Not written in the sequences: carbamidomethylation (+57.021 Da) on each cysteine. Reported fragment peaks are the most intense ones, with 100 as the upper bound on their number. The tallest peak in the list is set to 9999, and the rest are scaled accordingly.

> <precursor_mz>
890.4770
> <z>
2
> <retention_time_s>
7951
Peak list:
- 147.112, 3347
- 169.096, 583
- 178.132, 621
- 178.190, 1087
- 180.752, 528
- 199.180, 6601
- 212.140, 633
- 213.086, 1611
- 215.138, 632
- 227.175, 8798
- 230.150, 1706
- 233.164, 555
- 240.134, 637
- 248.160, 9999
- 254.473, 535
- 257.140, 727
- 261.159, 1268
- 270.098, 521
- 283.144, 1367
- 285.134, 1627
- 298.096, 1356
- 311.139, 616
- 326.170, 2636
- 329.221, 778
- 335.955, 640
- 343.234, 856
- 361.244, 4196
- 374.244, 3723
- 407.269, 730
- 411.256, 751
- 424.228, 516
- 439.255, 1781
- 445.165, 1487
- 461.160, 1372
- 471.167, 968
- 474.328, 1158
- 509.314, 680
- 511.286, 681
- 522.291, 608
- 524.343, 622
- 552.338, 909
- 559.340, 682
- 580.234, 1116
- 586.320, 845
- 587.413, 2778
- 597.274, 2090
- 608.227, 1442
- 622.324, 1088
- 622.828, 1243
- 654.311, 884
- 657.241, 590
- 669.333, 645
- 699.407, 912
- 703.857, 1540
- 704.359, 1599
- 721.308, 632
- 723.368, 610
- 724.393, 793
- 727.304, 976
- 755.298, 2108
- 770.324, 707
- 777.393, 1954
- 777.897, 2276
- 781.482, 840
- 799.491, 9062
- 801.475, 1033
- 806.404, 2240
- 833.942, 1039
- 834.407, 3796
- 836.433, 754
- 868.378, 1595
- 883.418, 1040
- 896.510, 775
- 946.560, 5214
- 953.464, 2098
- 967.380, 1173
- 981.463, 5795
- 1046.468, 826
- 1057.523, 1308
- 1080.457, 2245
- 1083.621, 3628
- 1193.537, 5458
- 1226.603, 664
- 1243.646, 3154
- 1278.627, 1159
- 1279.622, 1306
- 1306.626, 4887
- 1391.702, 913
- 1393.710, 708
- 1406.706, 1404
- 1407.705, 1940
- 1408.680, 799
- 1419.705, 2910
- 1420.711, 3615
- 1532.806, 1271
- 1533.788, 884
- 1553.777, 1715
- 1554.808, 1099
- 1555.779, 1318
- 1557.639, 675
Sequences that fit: {"ILFYCHFPDLLLTK": 0.99}
Molecular formula: C87H130N18O20S
Monoisotopic mass: 1778.9429 Da
Precursor error: -2.0 ppm
Explained intensity: 74%
Bonds covered: 12 of 13
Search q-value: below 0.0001
Taxon: Homo sapiens
Measured neutral mass: 1778.939 Da
Stretches of unproven order: P8-D9
Interpreted peaks: {"y1": 147.112, "y2": 248.160, "y3": 361.244, "y4": 474.328, "y5": 587.413, "y7": 799.491, "y8": 946.560, "y9": 1083.621, "y10": 1243.646, "y10²⁺": 622.324, "y11": 1406.706, "y11²⁺": 703.857, "y12": 1553.777, "y12²⁺": 777.393, "y13²⁺": 833.942, "b2": 227.175, "b3": 374.244, "b7": 981.463, "b9": 1193.537, "b9²⁺": 597.274, "b10": 1306.626, "b11": 1419.705, "b12": 1532.806, "y2-H2O": 230.150, "y3-H2O": 343.234, "y7-H2O": 781.482, "a2": 199.180, "a7": 953.464, "a10": 1278.627, "PD internal": 213.086, "LT internal": 215.138, "LF-CO internal": 233.164, "HF-CO internal": 257.140, "LF internal": 261.159, "FY-CO internal": 283.144, "HF internal": 285.134, "CH internal": 298.096, "FY internal": 311.139, "PDL internal": 326.170, "PDLL internal": 439.255, "CHF internal": 445.165, "YCH internal": 461.160, "FYC internal": 471.167, "PDLLL internal": 552.338, "FYCH internal": 608.227, "y10²⁺ M+1": 622.828, "y11²⁺ M+1": 704.359, "y12²⁺ M+1": 777.897, "a10 M+1": 1279.622, "y11 M+1": 1407.705, "b11 M+1": 1420.711}

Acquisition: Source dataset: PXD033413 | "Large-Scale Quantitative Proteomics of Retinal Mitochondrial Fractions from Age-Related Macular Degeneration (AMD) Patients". Taxon: Homo sapiens. The sample: material: retinal pigment epithelium, organelle-enriched fraction; clinical group: early AMD (Minnesota Grading System stage 2). Digestion enzyme: trypsin. Mass spectrometer: Orbitrap Fusion Lumos.